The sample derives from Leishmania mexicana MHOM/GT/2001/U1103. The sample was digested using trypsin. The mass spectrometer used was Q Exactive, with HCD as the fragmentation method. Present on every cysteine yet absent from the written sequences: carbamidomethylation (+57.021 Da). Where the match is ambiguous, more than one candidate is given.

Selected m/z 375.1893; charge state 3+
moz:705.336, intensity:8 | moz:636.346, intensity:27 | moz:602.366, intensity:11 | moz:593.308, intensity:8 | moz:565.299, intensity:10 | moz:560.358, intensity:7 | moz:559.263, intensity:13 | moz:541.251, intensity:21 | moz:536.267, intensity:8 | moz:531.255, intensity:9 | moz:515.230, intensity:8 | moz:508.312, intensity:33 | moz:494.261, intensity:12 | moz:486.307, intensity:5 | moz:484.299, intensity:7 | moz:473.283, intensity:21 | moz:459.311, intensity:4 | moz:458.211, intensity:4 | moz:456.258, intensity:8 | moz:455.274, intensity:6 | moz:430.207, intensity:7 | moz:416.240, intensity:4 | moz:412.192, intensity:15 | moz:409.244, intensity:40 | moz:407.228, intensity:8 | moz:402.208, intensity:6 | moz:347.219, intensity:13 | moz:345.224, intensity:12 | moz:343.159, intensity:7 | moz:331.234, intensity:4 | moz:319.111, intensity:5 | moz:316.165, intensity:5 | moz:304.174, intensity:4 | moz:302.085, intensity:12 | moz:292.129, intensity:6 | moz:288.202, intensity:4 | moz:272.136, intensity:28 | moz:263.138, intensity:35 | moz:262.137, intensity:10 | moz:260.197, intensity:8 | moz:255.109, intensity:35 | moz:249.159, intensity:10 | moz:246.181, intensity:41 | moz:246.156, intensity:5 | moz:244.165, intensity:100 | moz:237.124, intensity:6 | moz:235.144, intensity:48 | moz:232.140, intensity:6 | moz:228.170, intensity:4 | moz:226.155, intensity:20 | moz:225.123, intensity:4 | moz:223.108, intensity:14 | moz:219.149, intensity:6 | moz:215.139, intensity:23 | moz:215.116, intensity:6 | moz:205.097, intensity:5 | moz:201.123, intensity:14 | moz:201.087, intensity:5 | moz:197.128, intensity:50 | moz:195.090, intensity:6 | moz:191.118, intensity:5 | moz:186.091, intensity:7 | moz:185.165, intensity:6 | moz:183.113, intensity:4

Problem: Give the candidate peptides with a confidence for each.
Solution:
#1 DRWTASYPK | very high, 99%

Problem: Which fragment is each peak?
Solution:
244.165: y2
407.228: y3
494.261: y4
565.299: y5
272.136: b2
458.211: b3
559.263: b4
226.155: y2-H2O
255.109: b2-NH3
541.251: b4-H2O

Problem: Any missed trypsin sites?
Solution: It contains 1, located after R2.

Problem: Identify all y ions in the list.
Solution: y2, y3, y4 and y5.

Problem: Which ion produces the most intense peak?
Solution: Peak m/z 244.165 -> y2: the last 2 residues (PK), charge 1+.

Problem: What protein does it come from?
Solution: Transmembrane protein (LMXM_27_2090, E9AZB5), residues 131 to 139.